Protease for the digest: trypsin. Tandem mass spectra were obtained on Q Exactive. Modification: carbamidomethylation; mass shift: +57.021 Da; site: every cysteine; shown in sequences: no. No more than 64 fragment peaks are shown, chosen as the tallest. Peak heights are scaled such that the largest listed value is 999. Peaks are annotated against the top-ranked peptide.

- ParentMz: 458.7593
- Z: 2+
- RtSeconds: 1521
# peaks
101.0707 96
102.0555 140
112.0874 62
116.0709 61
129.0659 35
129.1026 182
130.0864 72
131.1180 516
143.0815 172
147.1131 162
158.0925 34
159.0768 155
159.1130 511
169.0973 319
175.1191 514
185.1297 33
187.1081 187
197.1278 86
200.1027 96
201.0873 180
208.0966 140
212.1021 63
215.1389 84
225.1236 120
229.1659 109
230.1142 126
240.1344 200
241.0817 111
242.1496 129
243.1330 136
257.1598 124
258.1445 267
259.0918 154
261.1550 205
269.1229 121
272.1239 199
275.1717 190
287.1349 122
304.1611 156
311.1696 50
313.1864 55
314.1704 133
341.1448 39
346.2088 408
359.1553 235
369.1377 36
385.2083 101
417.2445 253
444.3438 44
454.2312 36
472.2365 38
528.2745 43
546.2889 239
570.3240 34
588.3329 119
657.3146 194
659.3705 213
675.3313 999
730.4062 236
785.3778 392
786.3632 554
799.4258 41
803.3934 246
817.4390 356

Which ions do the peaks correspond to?
101.07 Q immonium
102.06 E immonium
129.10 y1-H2O
130.09 y1-NH3
147.11 y1
159.11 a2
169.10 b2-H2O
187.11 b2
212.10 internal SAA-H2O
230.11 internal SAA
240.13 b3-H2O
257.16 y2-H2O
258.14 b3
272.12 internal AAE
275.17 y2
311.17 b4-H2O
313.19 internal IAQ
314.17 internal AEI
346.21 y3
359.16 internal SAAE
385.21 internal AAEI
570.32 y5-H2O
588.33 y5
659.37 y6
730.41 y7
799.43 y8-H2O
817.44 y8

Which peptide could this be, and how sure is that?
{"VSAAEIAQK": "99%"}

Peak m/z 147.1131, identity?
The m/z 147.1131 peak is y1, meaning the last residue (K), charge 1+.